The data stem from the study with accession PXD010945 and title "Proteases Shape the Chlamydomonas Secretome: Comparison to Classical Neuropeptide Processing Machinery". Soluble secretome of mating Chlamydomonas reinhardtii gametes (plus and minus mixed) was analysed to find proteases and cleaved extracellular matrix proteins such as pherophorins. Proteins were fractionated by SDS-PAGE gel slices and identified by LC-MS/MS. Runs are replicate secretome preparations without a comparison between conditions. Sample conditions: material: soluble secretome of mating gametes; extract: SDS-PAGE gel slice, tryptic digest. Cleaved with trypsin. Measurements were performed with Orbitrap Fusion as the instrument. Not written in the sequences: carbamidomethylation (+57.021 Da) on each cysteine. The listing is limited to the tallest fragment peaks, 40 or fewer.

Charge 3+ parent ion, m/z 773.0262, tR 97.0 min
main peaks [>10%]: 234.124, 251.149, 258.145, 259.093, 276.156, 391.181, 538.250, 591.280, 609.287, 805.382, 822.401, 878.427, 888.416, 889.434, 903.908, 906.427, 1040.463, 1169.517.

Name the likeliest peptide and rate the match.
1) LHPEGGVDTLEEAM[Oxidation]NVAFDEK (confident)

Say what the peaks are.
y5 609.287 | b9 906.427 | b2 251.149 | y4 538.250 | y7 822.401 | b9-H2O 888.416 | y9 1040.463 | int EE 259.093 | y2-H2O 258.145 | b6 591.280 | y3 391.181 | y10 1169.517 | b8 805.382 | y2 276.156

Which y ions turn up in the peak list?
y2, y3, y4, y5, y7, y9 and y10.

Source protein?
Arylsulfatase (CHLRE_10g431800v5, A8IB85), residues 575 to 595.

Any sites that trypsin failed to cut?
None were missed.